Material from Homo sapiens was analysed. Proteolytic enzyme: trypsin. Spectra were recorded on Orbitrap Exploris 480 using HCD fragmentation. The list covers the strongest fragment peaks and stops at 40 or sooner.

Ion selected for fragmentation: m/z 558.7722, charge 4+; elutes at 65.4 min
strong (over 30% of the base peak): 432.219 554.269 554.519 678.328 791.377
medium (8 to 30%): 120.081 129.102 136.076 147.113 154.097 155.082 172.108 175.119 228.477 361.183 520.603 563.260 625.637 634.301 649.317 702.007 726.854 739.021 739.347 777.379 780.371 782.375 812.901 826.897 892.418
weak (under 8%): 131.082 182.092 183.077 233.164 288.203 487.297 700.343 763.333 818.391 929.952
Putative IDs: {"QASAAEDRIRELEEAMAGER": "99%"}
Monoisotopic mass: 2231.0601 Da
Bond coverage: 11 of 19
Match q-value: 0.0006
From protein: Lamin-B2 (LMNB2, Q03252)
Protein positions: 327-346
Neutral mass: 2231.060 Da
Fragment annotation: 172.108 a2, 175.119 y1, 182.092 b2-H2O, 183.077 b2-NH3, 361.183 y3, 432.219 y4, 520.603 y13³⁺, 554.269 precursor-H2O⁴⁺, 554.519 precursor-NH3⁴⁺, 563.260 y5, 625.637 y16³⁺, 634.301 y6, 649.317 y17³⁺, 678.328 y18³⁺, 702.007 y19³⁺, 726.854 b13-NH3²⁺, 763.333 y7, 791.377 b14-NH3²⁺, 826.897 b15-NH3²⁺, 892.418 b16-NH3²⁺